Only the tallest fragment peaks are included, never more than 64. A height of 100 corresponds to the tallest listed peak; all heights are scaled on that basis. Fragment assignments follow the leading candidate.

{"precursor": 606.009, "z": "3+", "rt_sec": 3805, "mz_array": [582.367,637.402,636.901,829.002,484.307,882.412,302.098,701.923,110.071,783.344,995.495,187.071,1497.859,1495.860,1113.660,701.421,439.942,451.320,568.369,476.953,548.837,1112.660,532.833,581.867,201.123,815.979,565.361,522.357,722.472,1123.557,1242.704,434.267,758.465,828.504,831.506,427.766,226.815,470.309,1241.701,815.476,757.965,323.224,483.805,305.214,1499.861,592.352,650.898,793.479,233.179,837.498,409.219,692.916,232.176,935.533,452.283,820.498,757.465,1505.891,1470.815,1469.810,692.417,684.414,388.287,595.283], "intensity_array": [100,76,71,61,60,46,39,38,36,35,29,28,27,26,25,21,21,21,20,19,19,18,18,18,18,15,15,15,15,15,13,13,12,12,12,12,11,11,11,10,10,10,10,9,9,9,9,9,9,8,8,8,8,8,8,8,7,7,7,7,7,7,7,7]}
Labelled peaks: 187.07 = b(2)+, 302.10 = b(3)+, 305.21 = whole tag, 451.32 = y(1)+, 565.36 = y(2)+, 636.90 = y(8)++, 637.40 = y(8)++ M+1, 692.42 = y(9)-H2O++, 692.92 = y(9)-H2O++ M+1, 701.42 = y(9)++, 757.97 = y(10)++, 758.47 = y(10)++ M+1, 793.48 = y(4)+, 815.48 = y(11)++, 815.98 = y(11)++ M+1
Matches: {"GEDIEPLRLEVNK(tmtpro)": "99%"}
Formula: C73[13C]7H135N19[15N]2O26; Calculated mass: 1815.0063 Da; Intensity explained: 28%; Cleavages seen: 7 of 12; Stretches of unproven order: G1-E2, P6-L9, E10-V11

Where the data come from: Proteolysis was carried out with trypsin. Recorded on Orbitrap Fusion Lumos.